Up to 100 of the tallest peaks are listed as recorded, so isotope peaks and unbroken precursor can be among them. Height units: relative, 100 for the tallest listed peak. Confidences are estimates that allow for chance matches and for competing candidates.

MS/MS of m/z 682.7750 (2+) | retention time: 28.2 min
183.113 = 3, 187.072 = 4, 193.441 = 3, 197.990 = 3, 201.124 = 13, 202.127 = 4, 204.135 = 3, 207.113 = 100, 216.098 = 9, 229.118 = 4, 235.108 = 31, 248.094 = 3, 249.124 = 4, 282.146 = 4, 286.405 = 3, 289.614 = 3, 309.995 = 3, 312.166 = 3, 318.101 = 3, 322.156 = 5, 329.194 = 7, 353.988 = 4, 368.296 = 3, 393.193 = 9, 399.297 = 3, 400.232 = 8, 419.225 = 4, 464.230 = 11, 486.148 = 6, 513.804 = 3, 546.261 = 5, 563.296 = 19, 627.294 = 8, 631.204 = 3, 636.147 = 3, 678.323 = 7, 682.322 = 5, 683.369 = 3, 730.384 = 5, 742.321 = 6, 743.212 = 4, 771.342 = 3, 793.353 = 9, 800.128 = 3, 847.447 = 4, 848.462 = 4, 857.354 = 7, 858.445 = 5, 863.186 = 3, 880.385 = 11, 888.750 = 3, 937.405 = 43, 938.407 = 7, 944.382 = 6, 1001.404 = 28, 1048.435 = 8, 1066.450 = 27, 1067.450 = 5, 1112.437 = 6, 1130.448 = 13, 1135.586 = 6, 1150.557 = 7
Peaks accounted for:
  322.156 y2
  393.193 y3
  464.230 y4
  627.294 y5
  742.321 y6
  857.354 y7
  944.382 y8
  1001.404 y9
  1130.448 y10
  235.108 b2
  329.194 y3-CH4SO
  400.232 y4-CH4SO
  563.296 y5-CH4SO
  678.323 y6-CH4SO
  793.353 y7-CH4SO
  880.385 y8-CH4SO
  937.405 y9-CH4SO
  1066.450 y10-CH4SO
  1112.437 y10-H2O
  207.113 a2
  187.072 internal-EG
  938.407 y9-CH4SO+i
  1067.450 y10-CH4SO+i
Proposed sequence: SFEGSDDYAAM[Oxidation]R, 0.99
Mass error: +0.3 ppm; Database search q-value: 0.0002; From protein: UvrABC system protein C (uvrC, Q8KBI0); Position in protein: 456-467; Organism: Chlorobaculum tepidum; Neutral mass: 1363.535 Da; Order not shown by the fragments: S1-F2, M11-R12

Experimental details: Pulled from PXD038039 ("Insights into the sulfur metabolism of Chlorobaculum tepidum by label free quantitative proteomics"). The sample derives from Chlorobaculum tepidum TLS. The sample: material: extracellular sulfur globules; time: 40 hours post incubation. Enzymatic digestion was performed using trypsin. Fragmentation: HCD.